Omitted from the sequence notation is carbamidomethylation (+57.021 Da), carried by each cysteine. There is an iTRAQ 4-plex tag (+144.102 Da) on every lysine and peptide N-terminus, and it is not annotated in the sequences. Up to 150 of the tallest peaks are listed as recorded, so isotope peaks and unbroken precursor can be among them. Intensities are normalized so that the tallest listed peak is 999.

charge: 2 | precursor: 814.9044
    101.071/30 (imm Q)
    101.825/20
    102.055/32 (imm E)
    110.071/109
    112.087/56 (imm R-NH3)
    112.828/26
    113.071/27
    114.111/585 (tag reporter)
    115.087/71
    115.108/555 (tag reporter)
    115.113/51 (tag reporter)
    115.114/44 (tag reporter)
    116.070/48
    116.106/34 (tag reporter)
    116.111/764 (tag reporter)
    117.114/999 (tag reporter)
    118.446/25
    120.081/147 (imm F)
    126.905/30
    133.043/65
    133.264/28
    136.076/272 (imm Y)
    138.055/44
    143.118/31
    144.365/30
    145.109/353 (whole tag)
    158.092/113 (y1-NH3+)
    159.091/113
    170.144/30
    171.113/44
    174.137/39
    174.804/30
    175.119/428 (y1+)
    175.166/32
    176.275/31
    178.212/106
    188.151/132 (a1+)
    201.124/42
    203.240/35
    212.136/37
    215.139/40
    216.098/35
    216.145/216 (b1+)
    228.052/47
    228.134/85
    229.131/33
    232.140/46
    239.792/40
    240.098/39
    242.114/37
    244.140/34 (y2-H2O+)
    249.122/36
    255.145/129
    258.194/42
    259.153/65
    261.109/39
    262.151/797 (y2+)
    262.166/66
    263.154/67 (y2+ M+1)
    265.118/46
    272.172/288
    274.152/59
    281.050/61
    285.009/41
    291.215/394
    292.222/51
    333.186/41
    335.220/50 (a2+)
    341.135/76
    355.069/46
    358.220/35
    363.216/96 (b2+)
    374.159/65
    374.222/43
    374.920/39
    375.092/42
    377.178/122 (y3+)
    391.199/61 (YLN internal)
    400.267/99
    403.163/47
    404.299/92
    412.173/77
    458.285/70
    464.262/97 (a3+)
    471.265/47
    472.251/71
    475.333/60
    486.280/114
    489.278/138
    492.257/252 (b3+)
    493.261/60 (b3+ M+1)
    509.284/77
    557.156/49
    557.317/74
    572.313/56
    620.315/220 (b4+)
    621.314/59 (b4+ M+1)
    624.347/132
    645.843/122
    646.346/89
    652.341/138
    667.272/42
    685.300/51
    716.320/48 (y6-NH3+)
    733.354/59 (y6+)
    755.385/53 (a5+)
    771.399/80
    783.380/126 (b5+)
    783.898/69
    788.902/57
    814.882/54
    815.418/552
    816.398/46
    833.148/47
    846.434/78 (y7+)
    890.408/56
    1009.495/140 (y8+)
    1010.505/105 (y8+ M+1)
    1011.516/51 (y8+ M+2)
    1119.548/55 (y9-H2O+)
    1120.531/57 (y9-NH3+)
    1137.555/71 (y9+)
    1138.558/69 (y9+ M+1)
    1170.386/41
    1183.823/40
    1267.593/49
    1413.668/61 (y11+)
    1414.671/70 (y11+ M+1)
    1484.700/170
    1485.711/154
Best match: AFEQYLNLEDSR
Est. probability: 99%
Alternatives: none in contention
Modified residues: only the fixed ones | Elemental formula: C69[13C]3H109N18[15N]O24 | Precursor mass error: -1.3 ppm | Matched intensity: 55% | Bonds covered: 9 of 11 | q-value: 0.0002 | Source protein: TBC1 domain family member 7 (Tbc1d7, Q9D0K0) | Species: Mus musculus | Precursor neutral mass: 1627.794 Da | Residues whose order the peaks leave open: N7-E9

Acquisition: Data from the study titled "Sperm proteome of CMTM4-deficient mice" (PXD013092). The sample was sourced from Mus musculus. Conditions of this sample: material: sperm; itraq mix: Cmtm4 knockout and wild type. Enzymatic digestion was performed using trypsin. The instrument used was Q Exactive.